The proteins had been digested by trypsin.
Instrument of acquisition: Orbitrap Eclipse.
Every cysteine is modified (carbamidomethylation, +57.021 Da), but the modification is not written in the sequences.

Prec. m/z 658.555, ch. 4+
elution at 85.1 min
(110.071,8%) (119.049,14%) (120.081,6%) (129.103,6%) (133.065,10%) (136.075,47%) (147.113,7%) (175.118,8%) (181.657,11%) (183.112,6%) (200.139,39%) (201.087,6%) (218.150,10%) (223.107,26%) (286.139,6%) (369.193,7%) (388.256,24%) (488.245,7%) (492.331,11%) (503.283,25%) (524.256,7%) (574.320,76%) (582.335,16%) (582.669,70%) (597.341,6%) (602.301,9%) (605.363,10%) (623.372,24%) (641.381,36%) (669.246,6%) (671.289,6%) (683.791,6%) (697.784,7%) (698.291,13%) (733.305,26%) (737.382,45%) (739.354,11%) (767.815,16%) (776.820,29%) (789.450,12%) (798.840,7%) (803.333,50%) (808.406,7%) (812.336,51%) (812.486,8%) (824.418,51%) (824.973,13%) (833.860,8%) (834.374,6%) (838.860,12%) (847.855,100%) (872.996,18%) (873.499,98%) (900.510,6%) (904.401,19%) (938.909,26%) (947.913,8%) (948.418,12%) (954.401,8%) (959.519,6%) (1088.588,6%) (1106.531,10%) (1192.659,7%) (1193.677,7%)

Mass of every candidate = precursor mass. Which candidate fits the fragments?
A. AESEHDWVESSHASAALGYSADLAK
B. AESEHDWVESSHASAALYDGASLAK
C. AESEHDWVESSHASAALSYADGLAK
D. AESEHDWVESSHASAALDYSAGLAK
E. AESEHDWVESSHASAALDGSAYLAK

The answer is C.

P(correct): 99%
Peaks accounted for: 110.071 immonium H, 129.103 y1-H2O, 136.075 immonium Y, 147.113 y1, 200.139 y2-H2O, 201.087 b2, 218.150 y2, 286.139 internal DGL, 369.193 y7++, 388.256 y4, 503.283 y5, 574.320 y6, 669.246 b6, 697.784 b12++, 733.305 b13++, 737.382 y7, 767.815 b14-H2O++, 776.820 b14++, 803.333 b15-H2O++, 812.336 b15++, 824.418 y8, 847.855 b16++, 904.401 b17++, 938.909 b18-H2O++, 947.913 b18++, 948.418 b18++ iso1, 954.401 b8